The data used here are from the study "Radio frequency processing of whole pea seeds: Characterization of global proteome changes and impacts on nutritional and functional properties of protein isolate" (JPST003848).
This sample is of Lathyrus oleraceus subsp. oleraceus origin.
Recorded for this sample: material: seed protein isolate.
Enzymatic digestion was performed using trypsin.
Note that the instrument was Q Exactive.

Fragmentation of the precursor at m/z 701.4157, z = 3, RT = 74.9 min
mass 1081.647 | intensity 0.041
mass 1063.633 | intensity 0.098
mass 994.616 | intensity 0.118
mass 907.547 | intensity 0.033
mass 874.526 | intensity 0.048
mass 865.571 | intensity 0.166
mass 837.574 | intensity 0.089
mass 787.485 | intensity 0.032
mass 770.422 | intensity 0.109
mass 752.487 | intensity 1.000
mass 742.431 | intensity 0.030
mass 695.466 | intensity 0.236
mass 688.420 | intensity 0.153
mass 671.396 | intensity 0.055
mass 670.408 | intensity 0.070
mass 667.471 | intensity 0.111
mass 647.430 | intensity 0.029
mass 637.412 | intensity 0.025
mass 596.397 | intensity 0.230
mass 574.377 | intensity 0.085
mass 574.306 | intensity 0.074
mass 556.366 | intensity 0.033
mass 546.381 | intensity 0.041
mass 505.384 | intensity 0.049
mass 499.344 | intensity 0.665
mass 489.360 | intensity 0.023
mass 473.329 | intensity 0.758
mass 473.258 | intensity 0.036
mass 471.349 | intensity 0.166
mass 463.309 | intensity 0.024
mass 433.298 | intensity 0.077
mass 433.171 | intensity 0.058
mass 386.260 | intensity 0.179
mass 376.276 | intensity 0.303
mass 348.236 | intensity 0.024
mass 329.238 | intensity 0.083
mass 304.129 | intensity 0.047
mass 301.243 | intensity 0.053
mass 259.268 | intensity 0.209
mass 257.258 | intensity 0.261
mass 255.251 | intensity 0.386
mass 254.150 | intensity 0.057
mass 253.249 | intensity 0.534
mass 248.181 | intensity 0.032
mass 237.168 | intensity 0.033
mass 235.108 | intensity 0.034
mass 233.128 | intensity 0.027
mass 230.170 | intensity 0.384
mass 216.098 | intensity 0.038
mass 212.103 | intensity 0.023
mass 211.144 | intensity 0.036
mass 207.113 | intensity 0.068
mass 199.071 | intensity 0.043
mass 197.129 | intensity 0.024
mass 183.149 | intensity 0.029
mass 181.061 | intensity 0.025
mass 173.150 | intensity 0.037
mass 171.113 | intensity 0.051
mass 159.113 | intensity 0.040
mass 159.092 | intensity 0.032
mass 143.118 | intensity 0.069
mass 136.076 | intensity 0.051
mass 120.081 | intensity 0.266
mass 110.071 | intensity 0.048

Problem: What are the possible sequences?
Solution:
1) [+229.1629]-VGLPVGIESFSVNTPK[+229.1629] [99%]

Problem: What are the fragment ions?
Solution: 752.487 -> b6, 473.329 -> y2, 499.344 -> b3, 230.170 -> cleaved tag, 376.276 -> y1, 120.081 -> Imm-F, 695.466 -> b5, 596.397 -> b4, 386.260 -> b2, 865.571 -> b7, 471.349 -> a3, 688.420 -> y4, 994.616 -> b8, 667.471 -> a5, 1063.633 -> b9-H2O, 837.574 -> a7, 574.377 -> y3, 329.238 -> b1, 670.408 -> y4-H2O, 143.118 -> internal GL-CO, 207.113 -> internal SF-CO, 254.150 -> internal PVG, 671.396 -> y4-NH3, 301.243 -> a1, 171.113 -> internal GL, 874.526 -> y6, 1081.647 -> b9, 216.098 -> internal NT, 211.144 -> internal LP, 235.108 -> internal SF, 237.168 -> y2²⁺, 556.366 -> y3-H2O, 787.485 -> y5, 183.149 -> internal LP-CO, 197.129 -> internal PV

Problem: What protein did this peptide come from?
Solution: Glycosyltransferase (KIW84_024931, A0A9D5BCQ5, Pisum sativum), residues 81 to 96.